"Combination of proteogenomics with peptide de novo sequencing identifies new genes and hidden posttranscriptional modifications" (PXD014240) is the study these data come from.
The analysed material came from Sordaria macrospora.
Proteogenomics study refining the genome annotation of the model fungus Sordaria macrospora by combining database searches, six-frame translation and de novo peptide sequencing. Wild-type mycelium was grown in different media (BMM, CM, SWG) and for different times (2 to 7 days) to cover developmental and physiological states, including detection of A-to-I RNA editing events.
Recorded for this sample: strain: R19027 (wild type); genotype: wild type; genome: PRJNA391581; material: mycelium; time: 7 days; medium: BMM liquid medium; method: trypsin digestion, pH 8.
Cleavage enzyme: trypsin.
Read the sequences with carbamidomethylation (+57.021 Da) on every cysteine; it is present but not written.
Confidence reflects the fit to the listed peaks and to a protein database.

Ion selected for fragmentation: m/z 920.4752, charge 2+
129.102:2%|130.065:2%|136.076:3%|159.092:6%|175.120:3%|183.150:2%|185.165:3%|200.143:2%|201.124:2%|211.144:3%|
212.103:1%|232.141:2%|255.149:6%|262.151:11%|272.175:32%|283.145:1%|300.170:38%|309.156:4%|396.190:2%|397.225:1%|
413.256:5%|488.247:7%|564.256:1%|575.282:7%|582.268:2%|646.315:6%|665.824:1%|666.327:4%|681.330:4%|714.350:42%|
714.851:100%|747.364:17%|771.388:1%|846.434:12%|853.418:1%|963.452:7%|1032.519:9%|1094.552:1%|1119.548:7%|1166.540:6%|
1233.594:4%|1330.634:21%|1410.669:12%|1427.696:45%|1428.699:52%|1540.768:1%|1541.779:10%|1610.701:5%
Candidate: WLLPPNSWVTASPESR
Estimated confidence: firm
Mods: none
Elemental formula: C85H126N22O24
Backbone bonds with an ion: 13 of 15
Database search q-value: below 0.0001
From protein: 60S ribosomal export protein NMD3 (SMACR_03749, A0A8S8ZFV9)
Position in protein: 158-173
Taxon: Sordaria macrospora
Precursor neutral mass: 1838.936 Da
Order taken from the database: W1-L2, P13-E14
Assignments:
y13 isotope	1428.70
y13	1427.70
y13++	714.35
b2	300.17
a2	272.18
y12	1330.63
y7	747.36
y13-NH3	1410.67
y8	846.43
y2	262.15
y9	1032.52
y5	575.28
y4	488.25
y10	1119.55
imm(W)	159.09
y6	646.32
b3	413.26
y11	1233.59
internal PPN	309.16
y1	175.12
internal LP	211.14
internal LP-CO	183.15
internal VT	201.12
internal PPNSW	582.27
internal PPNS	396.19
internal PN	212.10
y12++	665.82
y14	1540.77